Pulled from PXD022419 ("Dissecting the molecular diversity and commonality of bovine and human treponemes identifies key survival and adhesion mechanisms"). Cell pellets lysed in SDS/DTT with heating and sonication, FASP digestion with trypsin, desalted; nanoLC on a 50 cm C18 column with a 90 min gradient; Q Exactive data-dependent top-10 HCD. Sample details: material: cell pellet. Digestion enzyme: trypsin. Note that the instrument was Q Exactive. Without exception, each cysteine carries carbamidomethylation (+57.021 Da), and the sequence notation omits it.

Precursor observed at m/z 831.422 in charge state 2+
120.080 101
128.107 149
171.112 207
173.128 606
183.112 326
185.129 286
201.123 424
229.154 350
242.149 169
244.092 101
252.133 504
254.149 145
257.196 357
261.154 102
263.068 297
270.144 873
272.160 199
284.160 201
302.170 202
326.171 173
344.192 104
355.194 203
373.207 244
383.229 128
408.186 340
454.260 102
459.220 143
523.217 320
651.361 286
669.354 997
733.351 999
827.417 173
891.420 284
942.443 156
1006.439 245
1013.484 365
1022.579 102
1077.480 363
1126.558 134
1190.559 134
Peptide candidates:
#1 VTSIALADGTPLDM(+15.99)NK (confidence 99%)
Calculated mass: 1660.8342 Da | Explained intensity: 78% | Bond coverage: 9 of 15 | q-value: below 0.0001 | From protein: 5'-Nucleotidase C-terminal domain-containing protein (HMPREF9195_01411, A0AA87NRB0) | Residues: 461-476 | Measured neutral mass: 1660.829 Da | Stretches of unproven order: V1-T2, S3-A5, G9-T10, P11-L12, N15-K16
Annotated peaks:
  173.13 a2
  183.11 b2-H2O
  185.13 int(IA)
  201.12 b2
  244.09 int(ADG)
  254.15 int(SIA-H2O)
  261.15 y2
  263.07 int(DM(+15.99))
  270.14 b3-H2O
  272.16 int(SIA)
  284.16 int(TSI-H2O)
  302.17 int(TSI)
  326.17 int(PLD)
  344.19 y3-CH4SO
  373.21 int(TSIA)
  383.23 b4-H2O
  408.19 y3
  454.26 b5-H2O
  459.22 y4-CH4SO
  523.22 y4
  669.35 y6-CH4SO
  733.35 y6
  827.42 y8-CH4SO
  891.42 y8
  942.44 y9-CH4SO
  1006.44 y9
  1013.48 y10-CH4SO
  1077.48 y10
  1190.56 y11